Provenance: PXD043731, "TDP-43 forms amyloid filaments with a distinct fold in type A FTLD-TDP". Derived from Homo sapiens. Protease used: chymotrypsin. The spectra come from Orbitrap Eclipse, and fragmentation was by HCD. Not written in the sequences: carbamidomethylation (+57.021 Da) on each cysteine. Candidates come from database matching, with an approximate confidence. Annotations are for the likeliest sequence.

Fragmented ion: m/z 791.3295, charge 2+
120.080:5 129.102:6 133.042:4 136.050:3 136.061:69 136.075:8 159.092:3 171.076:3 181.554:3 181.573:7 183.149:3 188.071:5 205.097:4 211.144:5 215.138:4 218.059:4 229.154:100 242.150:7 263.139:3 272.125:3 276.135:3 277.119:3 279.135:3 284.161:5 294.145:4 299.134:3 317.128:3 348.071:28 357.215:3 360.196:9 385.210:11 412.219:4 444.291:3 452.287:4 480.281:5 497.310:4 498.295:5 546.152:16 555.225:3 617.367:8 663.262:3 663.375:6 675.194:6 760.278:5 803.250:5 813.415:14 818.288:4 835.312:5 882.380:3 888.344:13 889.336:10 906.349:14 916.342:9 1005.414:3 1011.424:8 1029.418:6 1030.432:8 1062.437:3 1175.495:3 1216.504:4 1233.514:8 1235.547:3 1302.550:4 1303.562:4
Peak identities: 133.04 = imm. C(cam), 211.14 = y2-H2O, 229.15 = y2, 317.13 = internal VGC, 360.20 = y3, 663.26 = b5, 760.28 = b6-H2O, 818.29 = b7-NH3, 835.31 = b7, 888.34 = b8-H2O, 906.35 = b8, 1005.41 = b9, 1062.44 = b10
Hits:
* QCTCLDGAVGCMPL [near certain]
PTMs: only the fixed ones | Formula: C62H104N18O22S4 | Theoretical neutral mass: 1580.6455 Da | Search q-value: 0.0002 | Species: Homo sapiens | Observed mass: 1580.644 Da | Order not shown by the fragments: Q1-L5, D6-G7, P13-L14